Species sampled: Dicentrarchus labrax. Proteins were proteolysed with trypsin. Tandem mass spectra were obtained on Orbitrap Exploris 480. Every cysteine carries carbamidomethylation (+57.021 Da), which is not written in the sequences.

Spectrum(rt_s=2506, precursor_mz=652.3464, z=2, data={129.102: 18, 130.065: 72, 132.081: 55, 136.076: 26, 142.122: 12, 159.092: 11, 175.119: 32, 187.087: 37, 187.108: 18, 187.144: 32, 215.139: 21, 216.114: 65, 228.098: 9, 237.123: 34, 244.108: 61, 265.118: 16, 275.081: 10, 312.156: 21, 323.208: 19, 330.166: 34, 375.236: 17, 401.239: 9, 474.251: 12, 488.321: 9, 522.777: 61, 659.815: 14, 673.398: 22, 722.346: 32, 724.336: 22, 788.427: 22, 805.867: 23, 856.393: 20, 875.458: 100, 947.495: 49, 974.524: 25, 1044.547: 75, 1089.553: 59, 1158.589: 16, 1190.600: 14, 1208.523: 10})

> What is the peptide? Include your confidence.
LTDVSDNAITVR
Certainty: very high

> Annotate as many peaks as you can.
175.119 → y1+
187.144 → a2+
215.139 → b2+
312.156 → b3-H2O+
330.166 → b3+
375.236 → y3+
488.321 → y4+
673.398 → y6+
788.427 → y7+
875.458 → y8+
974.524 → y9+
1089.553 → y10+
1190.600 → y11+
Looks chimeric with: GWTYECNPPKAPSYER (3+), giving b2+ 244.108, y6+ 722.346, y8+ 947.495, y9+ 1044.547, y10+ 1158.589